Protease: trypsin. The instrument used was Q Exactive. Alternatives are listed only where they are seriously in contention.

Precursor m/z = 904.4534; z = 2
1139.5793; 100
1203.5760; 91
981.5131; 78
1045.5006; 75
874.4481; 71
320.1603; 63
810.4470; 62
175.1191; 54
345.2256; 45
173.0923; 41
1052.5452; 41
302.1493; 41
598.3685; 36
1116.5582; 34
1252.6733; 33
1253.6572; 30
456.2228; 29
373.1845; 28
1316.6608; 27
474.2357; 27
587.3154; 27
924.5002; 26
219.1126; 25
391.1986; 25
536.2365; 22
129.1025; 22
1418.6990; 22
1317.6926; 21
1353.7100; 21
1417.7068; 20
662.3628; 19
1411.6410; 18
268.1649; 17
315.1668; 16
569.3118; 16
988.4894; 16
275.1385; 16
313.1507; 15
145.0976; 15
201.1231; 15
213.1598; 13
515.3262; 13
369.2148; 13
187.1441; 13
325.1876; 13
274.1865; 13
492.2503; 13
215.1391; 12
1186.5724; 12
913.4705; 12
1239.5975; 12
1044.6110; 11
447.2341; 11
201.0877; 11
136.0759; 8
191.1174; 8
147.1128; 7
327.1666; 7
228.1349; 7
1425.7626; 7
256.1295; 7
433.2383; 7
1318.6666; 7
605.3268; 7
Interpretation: TAFATLSAGNPDM(ox)AVAVR
Confidence: very high, 99%
Lower-ranked matches: none
Elemental formula: C77H126N22O26S; Calculated monoisotopic mass: 1806.8934 Da; Matched intensity: 74%; Backbone bonds with an ion: 14 of 17; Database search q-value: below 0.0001; Precursor neutral mass: 1806.892 Da; Order not shown by the fragments: T1-A2, P11-D12, A14-V15
Assigned peaks: 145.0976 = a2, 173.0923 = b2, 175.1191 = y1, 187.1441 = int. TL-CO, 191.1174 = int. AF-CO, 201.1231 = int. LS, 215.1391 = int. TL, 219.1126 = int. AF, 274.1865 = y2, 302.1493 = b3-H2O, 320.1603 = b3, 345.2256 = y3, 373.1845 = b4-H2O, 391.1986 = b4, 474.2357 = b5-H2O, 492.2503 = b5, 515.3262 = y5, 587.3154 = b6-H2O, 598.3685 = y6-CH4SO, 605.3268 = b6, 662.3628 = y6, 810.4470 = y8-CH4SO, 874.4481 = y8, 981.5131 = y10-CH4SO, 988.4894 = y9, 1045.5006 = y10, 1052.5452 = y11-CH4SO, 1116.5582 = y11, 1139.5793 = y12-CH4SO, 1186.5724 = y12-NH3, 1203.5760 = y12, 1316.6608 = y13, 1353.7100 = y14-CH4SO, 1417.7068 = y14, 1418.6990 = y14 13C